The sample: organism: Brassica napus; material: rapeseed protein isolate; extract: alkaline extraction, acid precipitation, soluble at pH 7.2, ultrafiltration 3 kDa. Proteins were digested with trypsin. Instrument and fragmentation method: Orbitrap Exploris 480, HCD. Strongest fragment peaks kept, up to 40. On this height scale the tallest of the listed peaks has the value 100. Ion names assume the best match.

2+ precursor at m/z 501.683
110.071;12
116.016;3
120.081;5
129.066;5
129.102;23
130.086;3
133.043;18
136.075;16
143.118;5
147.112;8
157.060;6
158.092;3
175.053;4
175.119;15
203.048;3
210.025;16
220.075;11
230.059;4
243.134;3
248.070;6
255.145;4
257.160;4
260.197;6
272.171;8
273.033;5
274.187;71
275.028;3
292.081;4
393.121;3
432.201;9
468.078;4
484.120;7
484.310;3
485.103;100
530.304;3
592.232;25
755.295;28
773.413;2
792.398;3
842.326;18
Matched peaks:
175.119 → y1 +R
272.171 → y2 +P
432.201 → y3 +C(cam)
592.232 → y4 +C(cam)
755.295 → y5 +Y
842.326 → y6 +S
248.070 → b2 +C(cam)S
158.092 → y1-NH3
255.145 → y2-NH3
230.059 → b2-H2O
393.121 → b3-H2O
133.043 → a1
220.075 → a2
136.075 → imm. Y
ID: C(cam)SYC(cam)C(cam)PR (almost certain, 99%)
Formula: C38H59N13O13S3 | Matched intensity: 35% | Backbone bonds with an ion: 6 of 6 | Neutral mass: 1001.351 Da